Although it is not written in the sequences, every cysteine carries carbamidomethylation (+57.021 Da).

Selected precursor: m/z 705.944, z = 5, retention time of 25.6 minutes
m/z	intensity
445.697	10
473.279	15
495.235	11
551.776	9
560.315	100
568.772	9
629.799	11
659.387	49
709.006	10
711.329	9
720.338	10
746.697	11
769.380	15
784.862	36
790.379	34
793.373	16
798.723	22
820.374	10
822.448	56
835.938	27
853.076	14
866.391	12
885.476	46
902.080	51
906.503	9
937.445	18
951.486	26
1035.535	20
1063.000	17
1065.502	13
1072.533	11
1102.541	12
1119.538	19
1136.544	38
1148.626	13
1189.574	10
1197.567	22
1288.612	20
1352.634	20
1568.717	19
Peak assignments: y4 at 473.279, y5 at 560.315, b11^2 at 568.772, y6 at 659.387, b21^3 at 709.006, b14^2 at 711.329, b22^3 at 746.697, b8 at 790.379, y7 at 822.448, b26^3 at 902.080, b9 at 937.445, y8 at 951.486, b21^2 at 1063.000, b10 at 1065.502, y20-H2O^2 at 1072.533, b22^2 at 1119.538, b11 at 1136.544, b24-H2O^2 at 1197.567, y11 at 1288.612, b26^2 at 1352.634
ID: GKGM[Oxidation]VDSVFQAPMGTGTHHAVLSSYEYVSQGLR [90%]
Monoisotopic mass: 3524.6817 Da
Intensity explained: 62%
Bond coverage: 12 of 32
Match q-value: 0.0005
Order not shown by the fragments: G1-V8, P12-G14, T15-V21, S23-Y25, Q30-R33

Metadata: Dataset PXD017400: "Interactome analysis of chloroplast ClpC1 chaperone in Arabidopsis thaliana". Source species: Arabidopsis thaliana. The sample: material: rosette leaf, StrepTactin affinity eluate. The protease used was trypsin. The instrument was Q Exactive.